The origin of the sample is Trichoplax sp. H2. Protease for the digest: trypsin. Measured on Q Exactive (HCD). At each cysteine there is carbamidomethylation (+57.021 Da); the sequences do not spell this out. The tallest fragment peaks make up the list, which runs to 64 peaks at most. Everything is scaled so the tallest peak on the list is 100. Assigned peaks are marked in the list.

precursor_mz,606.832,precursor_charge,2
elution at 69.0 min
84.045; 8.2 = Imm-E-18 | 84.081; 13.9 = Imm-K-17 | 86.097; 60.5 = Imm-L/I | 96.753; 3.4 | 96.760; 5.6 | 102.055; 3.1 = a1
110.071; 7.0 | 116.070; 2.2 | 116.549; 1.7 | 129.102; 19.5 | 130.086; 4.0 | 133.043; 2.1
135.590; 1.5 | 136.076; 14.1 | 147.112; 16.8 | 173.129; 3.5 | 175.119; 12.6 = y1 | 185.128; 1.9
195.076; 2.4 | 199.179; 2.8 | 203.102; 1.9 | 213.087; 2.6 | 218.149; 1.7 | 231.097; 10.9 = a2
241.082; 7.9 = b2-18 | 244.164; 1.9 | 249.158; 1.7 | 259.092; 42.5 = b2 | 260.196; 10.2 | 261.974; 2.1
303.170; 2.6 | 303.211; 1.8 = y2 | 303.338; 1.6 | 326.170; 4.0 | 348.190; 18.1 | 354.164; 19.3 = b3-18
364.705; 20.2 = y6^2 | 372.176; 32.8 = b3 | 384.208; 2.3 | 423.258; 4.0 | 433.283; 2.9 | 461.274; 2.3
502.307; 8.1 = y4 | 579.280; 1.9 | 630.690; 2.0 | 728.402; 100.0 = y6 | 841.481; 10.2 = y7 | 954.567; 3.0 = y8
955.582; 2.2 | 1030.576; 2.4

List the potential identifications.
EELLPEAQKR
Chance of being right: 99%
Next best: nothing close

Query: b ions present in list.
b2 and b3.